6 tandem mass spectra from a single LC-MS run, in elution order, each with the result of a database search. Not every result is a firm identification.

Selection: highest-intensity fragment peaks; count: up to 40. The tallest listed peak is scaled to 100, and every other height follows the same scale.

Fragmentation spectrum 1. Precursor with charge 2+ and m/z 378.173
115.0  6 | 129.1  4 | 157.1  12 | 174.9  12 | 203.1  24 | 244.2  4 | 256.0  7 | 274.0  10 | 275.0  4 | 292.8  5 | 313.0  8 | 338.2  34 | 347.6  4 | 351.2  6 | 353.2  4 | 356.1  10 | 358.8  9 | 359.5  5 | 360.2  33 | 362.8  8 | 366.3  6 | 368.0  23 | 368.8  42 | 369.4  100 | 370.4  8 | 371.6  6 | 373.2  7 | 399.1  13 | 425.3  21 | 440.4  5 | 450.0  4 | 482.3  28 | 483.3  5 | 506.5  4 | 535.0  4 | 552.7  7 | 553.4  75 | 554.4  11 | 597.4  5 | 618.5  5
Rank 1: SDAGSYR [95%]
Mods: none | Molecular formula: C30H46N10O13 | Theoretical neutral mass: 754.3246 Da | Measured neutral mass: 754.331 Da
Identified fragments:
ion	m/z
y1-H2O	157.1
y1 or a2	174.9
b2	203.1
b3-H2O	256.0
b3	274.0
b4-H2O	313.0
y2	338.2
parent-H2O^2	369.4
y3	425.3
y4	482.3
y4 iso1	483.3
y5	553.4
y5 iso1	554.4

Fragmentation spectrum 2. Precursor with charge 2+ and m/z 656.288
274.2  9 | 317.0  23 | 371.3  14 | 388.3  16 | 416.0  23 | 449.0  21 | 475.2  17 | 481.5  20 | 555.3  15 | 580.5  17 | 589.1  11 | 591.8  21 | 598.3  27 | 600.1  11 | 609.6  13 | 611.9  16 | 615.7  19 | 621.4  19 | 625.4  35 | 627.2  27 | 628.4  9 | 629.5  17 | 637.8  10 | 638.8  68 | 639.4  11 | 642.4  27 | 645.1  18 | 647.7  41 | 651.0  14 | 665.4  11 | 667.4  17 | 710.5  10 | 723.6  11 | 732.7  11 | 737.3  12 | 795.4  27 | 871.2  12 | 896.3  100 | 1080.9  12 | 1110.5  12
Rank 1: SNDVTQSC[+71.0371]SSGR [90%]
Protein: Endosome/lysosome-associated apoptosis and autophagy regulator 1 (ELAPOR1, Q6UXG2) | Position in protein: 801-812 | Protein's organism: Homo sapiens | Measured neutral mass: 1310.561 Da
Identified fragments:
ion	m/z
b3	317.0
b4	416.0
b6-H2O	627.2
b6	645.1
parent-H2O^2	647.7
y6	667.4
y7	795.4
y8	896.3
y10	1110.5

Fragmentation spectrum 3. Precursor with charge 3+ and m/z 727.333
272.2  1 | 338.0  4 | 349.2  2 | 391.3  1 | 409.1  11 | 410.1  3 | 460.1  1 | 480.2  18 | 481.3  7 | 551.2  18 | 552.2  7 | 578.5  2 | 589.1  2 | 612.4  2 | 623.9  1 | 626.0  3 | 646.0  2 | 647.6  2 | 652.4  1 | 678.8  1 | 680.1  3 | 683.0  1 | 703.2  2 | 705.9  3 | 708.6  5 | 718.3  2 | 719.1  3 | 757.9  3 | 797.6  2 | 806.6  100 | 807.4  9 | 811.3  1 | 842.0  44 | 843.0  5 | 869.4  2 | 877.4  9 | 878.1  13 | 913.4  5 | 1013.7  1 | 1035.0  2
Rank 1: EPEAAAPAPGTGGDSVC[+71.0371]GETHR [60%]
Measured neutral mass: 2178.977 Da
Identified fragments:
ion	m/z
b3-H2O	338.0
b4-H2O	409.1
b4-H2O iso1	410.1
b5-H2O or y8^2	480.2
b6-H2O	551.2
b6-H2O iso1	552.2
y15^2	757.9
y16-H2O^2	797.6
y16^2	806.6
y17^2	842.0
y18^2	877.4

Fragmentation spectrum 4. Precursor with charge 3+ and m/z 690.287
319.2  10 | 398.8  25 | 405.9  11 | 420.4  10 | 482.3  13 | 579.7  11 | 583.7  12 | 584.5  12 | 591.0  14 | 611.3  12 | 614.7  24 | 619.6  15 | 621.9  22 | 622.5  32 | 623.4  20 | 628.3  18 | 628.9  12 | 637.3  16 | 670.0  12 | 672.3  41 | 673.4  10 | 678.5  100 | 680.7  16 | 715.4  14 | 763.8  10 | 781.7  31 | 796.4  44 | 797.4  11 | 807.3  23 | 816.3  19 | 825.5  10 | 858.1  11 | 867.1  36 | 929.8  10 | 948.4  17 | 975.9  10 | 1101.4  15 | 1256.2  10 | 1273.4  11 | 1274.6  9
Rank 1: ESEYHYEYTAC[+71.0371]DSTGSR [90%]
Protein: Endosome/lysosome-associated apoptosis and autophagy regulator 1 (ELAPOR1, Q6UXG2) | Position in protein: 51-67 | Protein's organism: Homo sapiens | Measured neutral mass: 2067.839 Da
Identified fragments:
ion	m/z
y3	319.2
y7^2	398.8
y4	420.4
y6	622.5
b5-H2O or b10-H2O^2	628.3
b10^2	637.3
b11-H2O^2	715.4
b12^2	781.7
y7	796.4
y7 iso1	797.4
b13-H2O^2	816.3
b13^2	825.5
b14-H2O^2 or y8	867.1
b8	1101.4
b10	1273.4
b10 iso1	1274.6

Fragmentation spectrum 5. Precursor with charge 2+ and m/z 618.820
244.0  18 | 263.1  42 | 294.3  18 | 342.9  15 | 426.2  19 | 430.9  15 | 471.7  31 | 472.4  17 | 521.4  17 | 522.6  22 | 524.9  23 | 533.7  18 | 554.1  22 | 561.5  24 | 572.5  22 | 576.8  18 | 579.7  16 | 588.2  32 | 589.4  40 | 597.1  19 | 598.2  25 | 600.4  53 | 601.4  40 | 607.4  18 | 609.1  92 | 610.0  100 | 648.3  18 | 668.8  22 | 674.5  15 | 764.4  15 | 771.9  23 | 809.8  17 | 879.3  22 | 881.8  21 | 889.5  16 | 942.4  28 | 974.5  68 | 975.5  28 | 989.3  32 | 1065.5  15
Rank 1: ADRVM[+15.9949]SVC[+71.0371]LR [90%]
Protein: Epithelial discoidin domain-containing receptor 1 (DDR1, Q08345) | Position in protein: 170-179 | Protein's organism: Homo sapiens | Measured neutral mass: 1235.625 Da
Identified fragments:
ion	m/z
y4	561.5
b5	589.4
parent-H2O^2	610.0
y5	648.3

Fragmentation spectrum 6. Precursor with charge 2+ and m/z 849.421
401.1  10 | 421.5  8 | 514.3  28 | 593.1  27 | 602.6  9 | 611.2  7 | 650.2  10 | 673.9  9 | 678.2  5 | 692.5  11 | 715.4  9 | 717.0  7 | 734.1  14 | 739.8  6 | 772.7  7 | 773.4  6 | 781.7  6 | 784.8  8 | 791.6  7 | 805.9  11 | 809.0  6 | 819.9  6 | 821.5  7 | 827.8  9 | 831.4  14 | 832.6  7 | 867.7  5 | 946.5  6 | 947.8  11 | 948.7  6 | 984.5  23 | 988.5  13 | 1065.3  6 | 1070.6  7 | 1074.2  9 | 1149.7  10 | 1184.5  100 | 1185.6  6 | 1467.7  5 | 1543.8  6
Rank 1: DWVIPPISC[+71.0371]PENEK [90%]
Protein: Cadherin-1 (CDH1, P12830) | Position in protein: 155-168 | Protein's organism: Homo sapiens | Measured neutral mass: 1696.827 Da
Identified fragments:
ion	m/z
b3	401.1
b4	514.3
y10^2 or b5-H2O	593.1
b5	611.2
y6-NH3	773.4
b7	821.5
y9-NH3	1070.6
y10	1184.5
y10 iso1	1185.6

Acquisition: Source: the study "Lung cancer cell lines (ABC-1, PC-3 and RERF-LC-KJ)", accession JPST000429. This one is from Homo sapiens. The sample: strain: RERF-LC-KJ; material: cells; health: lung adenocarcinoma. The sample was digested using trypsin. Mass spectrometer: LTQ Orbitrap. Fragmentation method: CID. Low-resolution MS/MS; allow 0.5 m/z on fragment masses.